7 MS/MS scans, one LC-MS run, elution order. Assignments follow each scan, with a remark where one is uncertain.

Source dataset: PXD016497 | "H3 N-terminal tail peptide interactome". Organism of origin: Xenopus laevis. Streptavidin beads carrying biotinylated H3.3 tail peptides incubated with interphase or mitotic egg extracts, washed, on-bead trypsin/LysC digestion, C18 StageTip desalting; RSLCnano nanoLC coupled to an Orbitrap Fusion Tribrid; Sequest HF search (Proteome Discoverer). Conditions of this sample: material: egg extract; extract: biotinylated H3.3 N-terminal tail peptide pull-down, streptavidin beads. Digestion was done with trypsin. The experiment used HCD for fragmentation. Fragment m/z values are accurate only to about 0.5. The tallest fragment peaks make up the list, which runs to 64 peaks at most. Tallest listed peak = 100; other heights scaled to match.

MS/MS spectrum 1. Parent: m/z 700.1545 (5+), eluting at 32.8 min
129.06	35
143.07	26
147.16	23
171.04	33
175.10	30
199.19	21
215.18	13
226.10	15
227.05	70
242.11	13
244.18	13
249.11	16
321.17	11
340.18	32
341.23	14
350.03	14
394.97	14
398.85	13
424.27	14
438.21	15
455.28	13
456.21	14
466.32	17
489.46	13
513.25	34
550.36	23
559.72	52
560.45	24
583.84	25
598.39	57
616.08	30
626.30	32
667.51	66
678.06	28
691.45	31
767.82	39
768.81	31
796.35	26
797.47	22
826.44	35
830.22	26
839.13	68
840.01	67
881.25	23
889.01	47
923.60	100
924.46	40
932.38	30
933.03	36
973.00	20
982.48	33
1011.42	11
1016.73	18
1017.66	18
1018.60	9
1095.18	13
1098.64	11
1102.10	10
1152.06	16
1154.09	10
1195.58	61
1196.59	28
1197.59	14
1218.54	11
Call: AVVGKQEHQREN(deam)GQDVSVPELPSGQTVIGHDGK 70%; alternatively AVVGKQEHQ(deam)RENGQDVSVPELPSGQTVIGHDGK 10%; alternatively AVVGKQEHQRENGQ(deam)DVSVPELPSGQTVIGHDGK 10%; alternatively AVVGKQ(deam)EHQRENGQDVSVPELPSGQTVIGHDGK 5%
Localization is not certain.
Labelled peaks (best match): {"129.06": "y1-H2O+", "143.07": "a2+", "147.16": "y1+", "171.04": "b2+", "242.11": "a3+", "438.21": "y4-H2O+ or b5-NH3+", "455.28": "b5+", "456.21": "y4+", "489.46": "b9++", "513.25": "y5+", "598.39": "y12++", "626.30": "y6+", "826.44": "y8+", "889.01": "b16++", "932.38": "b17++", "973.00": "b18-H2O++", "982.48": "b18++", "1011.42": "y10+", "1095.18": "b20++", "1098.64": "y11+ or b31+++", "1152.06": "b21++", "1195.58": "y12+", "1196.59": "y12+ M+1"}

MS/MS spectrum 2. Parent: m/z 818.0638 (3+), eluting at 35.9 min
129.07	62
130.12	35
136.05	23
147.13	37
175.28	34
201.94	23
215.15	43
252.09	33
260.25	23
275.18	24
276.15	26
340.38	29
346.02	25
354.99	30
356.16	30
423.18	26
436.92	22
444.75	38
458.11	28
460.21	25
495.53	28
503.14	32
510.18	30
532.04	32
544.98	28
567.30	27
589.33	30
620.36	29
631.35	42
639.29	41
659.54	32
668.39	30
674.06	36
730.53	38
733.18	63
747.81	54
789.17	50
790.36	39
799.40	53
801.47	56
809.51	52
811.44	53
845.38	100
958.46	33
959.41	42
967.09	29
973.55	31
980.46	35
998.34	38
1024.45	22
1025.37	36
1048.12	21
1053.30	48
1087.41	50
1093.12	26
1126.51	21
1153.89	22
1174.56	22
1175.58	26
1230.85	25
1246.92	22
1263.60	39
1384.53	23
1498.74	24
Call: GSSHHLGLTEEESEIDVQTQVR isolated at M+1 99%
Monoisotopic mass: 2450.1674 Da | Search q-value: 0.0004 | Order not shown by the fragments: G1-S2, S3-H5, L6-L8, T9-E10, Q20-V21
Labelled peaks: {"175.28": "y1+", "201.94": "y3++", "252.09": "y4++", "423.18": "y7++", "503.14": "y4+", "510.18": "b10++", "631.35": "y5+", "639.29": "b12++", "730.53": "y6+", "747.81": "b14++", "789.17": "b8+", "845.38": "y7+", "958.46": "y8+", "973.55": "y17++", "1025.37": "b19++", "1087.41": "y9+", "1153.89": "y20++", "1174.56": "y10+"}

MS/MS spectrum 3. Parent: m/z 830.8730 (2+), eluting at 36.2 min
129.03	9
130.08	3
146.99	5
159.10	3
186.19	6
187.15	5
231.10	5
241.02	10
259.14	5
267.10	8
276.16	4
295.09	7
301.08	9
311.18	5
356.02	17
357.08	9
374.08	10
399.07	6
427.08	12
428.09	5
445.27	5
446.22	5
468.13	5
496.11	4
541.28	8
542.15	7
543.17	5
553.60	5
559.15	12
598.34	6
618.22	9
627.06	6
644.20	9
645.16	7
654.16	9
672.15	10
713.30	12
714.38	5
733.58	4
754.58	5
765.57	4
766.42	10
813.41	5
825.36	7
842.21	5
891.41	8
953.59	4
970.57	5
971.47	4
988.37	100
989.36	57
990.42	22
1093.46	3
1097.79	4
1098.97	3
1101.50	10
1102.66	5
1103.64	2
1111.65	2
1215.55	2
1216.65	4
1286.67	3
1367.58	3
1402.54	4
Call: EEDANIPSADNLDEK isolated at M+1 99%
Monoisotopic mass: 1658.7271 Da | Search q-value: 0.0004 | Order not shown by the fragments: E1-D3, S8-D10, N11-D13
Labelled peaks: {"129.03": "y1-H2O+", "146.99": "y1+", "231.10": "a2+", "241.02": "b2-H2O+", "276.16": "y2+", "356.02": "b3-H2O+", "374.08": "b3+", "427.08": "b4-H2O+", "446.22": "y8++", "541.28": "b5-H2O+", "559.15": "b5+", "618.22": "y5+", "644.20": "a6+", "654.16": "b6-H2O+", "672.15": "b6+", "891.41": "y8+", "988.37": "y9+", "989.36": "y9+ M+1", "1101.50": "y10+", "1102.66": "y10+ M+1", "1215.55": "y11+", "1286.67": "y12+", "1367.58": "b13-NH3+"}

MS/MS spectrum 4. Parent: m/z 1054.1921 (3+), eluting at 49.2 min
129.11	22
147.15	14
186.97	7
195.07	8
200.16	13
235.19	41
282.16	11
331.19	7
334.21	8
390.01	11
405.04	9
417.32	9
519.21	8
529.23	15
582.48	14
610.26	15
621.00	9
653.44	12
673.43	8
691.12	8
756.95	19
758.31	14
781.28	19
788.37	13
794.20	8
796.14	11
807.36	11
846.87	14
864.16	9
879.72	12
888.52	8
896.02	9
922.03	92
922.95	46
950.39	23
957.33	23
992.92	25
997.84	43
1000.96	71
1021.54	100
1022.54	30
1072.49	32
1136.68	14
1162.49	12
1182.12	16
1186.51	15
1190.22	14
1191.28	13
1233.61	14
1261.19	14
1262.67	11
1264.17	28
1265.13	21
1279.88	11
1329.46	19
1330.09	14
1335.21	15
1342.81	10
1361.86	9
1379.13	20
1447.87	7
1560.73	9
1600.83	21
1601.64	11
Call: AVPHVEFPQDIQAKPETAEPAAAAATENEK isolated at M+1 75%
Labelled peaks: {"129.11": "y1-H2O+", "147.15": "y1+", "390.01": "y3+", "405.04": "b4+", "417.32": "y8++", "519.21": "y4+", "781.28": "b14++", "794.20": "y23+++ or b23-H2O+++", "1072.49": "y11+", "1233.61": "b11+", "1264.17": "y24++", "1361.86": "b12+", "1560.73": "b14+"}

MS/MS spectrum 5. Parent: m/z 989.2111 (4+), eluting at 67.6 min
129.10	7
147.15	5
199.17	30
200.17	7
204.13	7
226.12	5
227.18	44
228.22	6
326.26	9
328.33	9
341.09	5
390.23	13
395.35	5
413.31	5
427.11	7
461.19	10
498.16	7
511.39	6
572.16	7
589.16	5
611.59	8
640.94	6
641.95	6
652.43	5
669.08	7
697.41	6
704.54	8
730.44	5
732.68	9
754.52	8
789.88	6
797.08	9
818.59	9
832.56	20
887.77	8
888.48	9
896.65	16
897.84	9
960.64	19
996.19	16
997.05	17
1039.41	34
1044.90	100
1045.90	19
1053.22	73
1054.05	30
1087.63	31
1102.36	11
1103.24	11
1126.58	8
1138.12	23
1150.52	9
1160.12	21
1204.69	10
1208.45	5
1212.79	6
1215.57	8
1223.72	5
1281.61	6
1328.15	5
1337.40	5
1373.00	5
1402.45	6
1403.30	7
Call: LLISMCQGNRDESQNVNMQQAEQDAQ(deam)RLYQAGEGK 35%; alternatively LLISMCQGN(deam)RDESQNVNMQQAEQDAQRLYQAGEGK 20%; alternatively LLISMCQ(deam)GNRDESQNVNMQQAEQDAQRLYQAGEGK 10%
Localization is not certain.
Labelled peaks (best match): {"129.10": "y1-H2O+", "147.15": "y1+", "199.17": "a2+", "204.13": "y2+", "227.18": "b2+", "390.23": "y4+", "461.19": "y5+", "511.39": "y9++", "589.16": "y6+", "611.59": "y11++", "669.08": "y12++", "960.64": "b9+ or y17++", "1150.52": "y10+", "1204.69": "y11-NH3+"}

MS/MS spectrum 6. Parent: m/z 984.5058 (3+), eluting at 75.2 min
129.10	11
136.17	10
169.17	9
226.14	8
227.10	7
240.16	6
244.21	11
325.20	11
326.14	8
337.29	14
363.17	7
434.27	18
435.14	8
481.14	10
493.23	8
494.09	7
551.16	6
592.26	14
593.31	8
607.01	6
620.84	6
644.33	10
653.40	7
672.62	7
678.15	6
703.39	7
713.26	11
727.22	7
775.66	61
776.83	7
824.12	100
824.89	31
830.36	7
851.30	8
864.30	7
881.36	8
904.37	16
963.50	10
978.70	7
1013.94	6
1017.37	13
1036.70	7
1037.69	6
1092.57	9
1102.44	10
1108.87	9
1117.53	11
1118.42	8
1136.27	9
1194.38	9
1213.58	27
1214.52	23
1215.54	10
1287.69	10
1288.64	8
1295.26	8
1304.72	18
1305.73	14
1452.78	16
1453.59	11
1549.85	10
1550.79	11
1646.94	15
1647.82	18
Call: QSGPQSQPAPLNVPPPAAPVLGTVNDENR isolated at M+1 85%; alternatively QSGPQSQPAPLN(deam)VPPPAAPVLGTVNDENR 5%
The extra dalton could be deamidation or an isotope peak.
Monoisotopic mass: 2949.4944 Da | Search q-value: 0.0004 | Order not shown by the fragments: Q1-Q7, P8-A9, P10-V13, P16-A18, P19-V20, G22-R29
Labelled peaks (best match): {"481.14": "b5-NH3+", "713.26": "b7+", "727.22": "y14++", "775.66": "y15++", "824.12": "y16++", "830.36": "y7-NH3+", "881.36": "b9+", "904.37": "y8+", "1017.37": "y9+", "1213.58": "y11+", "1214.52": "y11+ M+1", "1287.69": "b13-NH3+", "1288.64": "b13-NH3+ M+1", "1304.72": "b13+", "1305.73": "b13+ M+1", "1452.78": "y14+", "1453.59": "y14+ M+1", "1549.85": "y15+", "1550.79": "y15+ M+1", "1646.94": "y16+", "1647.82": "y16+ M+1"}

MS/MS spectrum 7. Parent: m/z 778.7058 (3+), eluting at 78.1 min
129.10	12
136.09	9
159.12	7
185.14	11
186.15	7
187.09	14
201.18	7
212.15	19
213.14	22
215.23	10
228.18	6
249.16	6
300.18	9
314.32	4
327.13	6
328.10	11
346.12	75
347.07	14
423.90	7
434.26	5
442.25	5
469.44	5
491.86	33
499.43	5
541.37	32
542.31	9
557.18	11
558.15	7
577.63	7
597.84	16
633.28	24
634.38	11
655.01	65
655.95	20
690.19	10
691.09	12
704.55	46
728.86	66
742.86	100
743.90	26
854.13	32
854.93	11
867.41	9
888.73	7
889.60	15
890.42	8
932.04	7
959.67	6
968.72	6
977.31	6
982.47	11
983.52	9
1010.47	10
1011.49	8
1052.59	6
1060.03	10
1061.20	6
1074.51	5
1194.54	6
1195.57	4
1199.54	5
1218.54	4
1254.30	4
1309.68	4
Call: REEAFPHDVINVLADAPNPDD 99%
Monoisotopic mass: 2333.0924 Da | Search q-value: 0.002 | Cleavage: one end was not made by the enzyme | Order not shown by the fragments: R1-F5, P6-H7, L13-D15, P17-N18
Labelled peaks: {"129.10": "a1+", "249.16": "y2+", "328.10": "y3-H2O+", "346.12": "y3+", "434.26": "b7++", "491.86": "b8++", "541.37": "b9++", "557.18": "y5+", "597.84": "b10++", "633.28": "b5+", "634.38": "b5+ M+1", "655.01": "b11++", "704.55": "b12++", "854.13": "b15++", "867.41": "b7+", "889.60": "b16++", "982.47": "b8+", "983.52": "b8+ M+1", "1194.54": "b10+", "1195.57": "b10+ M+1"}